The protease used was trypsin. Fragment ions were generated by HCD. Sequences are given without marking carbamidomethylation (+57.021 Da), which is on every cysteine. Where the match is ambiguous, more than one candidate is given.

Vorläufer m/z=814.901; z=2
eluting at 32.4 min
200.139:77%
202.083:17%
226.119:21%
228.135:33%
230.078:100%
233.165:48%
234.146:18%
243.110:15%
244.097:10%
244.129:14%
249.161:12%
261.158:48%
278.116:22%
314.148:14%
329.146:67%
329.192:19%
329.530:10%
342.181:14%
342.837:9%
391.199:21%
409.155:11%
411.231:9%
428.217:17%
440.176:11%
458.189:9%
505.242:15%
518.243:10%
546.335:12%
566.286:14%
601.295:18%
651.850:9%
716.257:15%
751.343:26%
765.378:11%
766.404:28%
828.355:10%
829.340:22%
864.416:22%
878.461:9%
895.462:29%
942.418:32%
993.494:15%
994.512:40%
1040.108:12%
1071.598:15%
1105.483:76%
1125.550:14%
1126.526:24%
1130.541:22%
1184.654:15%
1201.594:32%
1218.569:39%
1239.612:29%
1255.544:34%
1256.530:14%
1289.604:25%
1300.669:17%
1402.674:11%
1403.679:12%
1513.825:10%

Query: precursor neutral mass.
Using (m/z − 1.00728) × 2, the mass is 1627.787 Da.

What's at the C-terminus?
Lysine, K.

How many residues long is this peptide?
It contains 14 residues.

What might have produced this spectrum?
DNVVAHDIFDEINK
Assignment confidence: very high
Runners-up: none found

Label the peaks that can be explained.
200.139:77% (unknown)
202.083:17% (a2)
226.119:21% (unknown)
228.135:33% (unknown)
230.078:100% (b2)
233.165:48% (unknown)
234.146:18% (unknown)
243.110:15% (unknown)
244.097:10% (unknown)
244.129:14% (y2-17)
249.161:12% (unknown)
261.158:48% (y2)
278.116:22% (unknown)
314.148:14% (unknown)
329.146:67% (b3)
329.192:19% (unknown)
329.530:10% (unknown)
342.181:14% (unknown)
342.837:9% (unknown)
391.199:21% (unknown)
409.155:11% (unknown)
411.231:9% (unknown)
428.217:17% (b4)
440.176:11% (unknown)
458.189:9% (unknown)
505.242:15% (unknown)
518.243:10% (unknown)
546.335:12% (unknown)
566.286:14% (unknown)
601.295:18% (y10^2)
651.850:9% (unknown)
716.257:15% (unknown)
751.343:26% (b7)
765.378:11% (y6)
766.404:28% (unknown)
828.355:10% (unknown)
829.340:22% (unknown)
864.416:22% (b8)
878.461:9% (y7)
895.462:29% (unknown)
942.418:32% (unknown)
993.494:15% (y8)
994.512:40% (unknown)
1040.108:12% (unknown)
1071.598:15% (unknown)
1105.483:76% (unknown)
1125.550:14% (unknown)
1126.526:24% (b10)
1130.541:22% (y9)
1184.654:15% (unknown)
1201.594:32% (y10)
1218.569:39% (unknown)
1239.612:29% (unknown)
1255.544:34% (b11)
1256.530:14% (unknown)
1289.604:25% (unknown)
1300.669:17% (y11)
1402.674:11% (unknown)
1403.679:12% (unknown)
1513.825:10% (unknown)

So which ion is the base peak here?
What appears at m/z 230.078 is b2, namely the first 2 residues (DN), charge 1+.

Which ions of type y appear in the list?
y2, y6, y7, y8, y9, y10 and y11.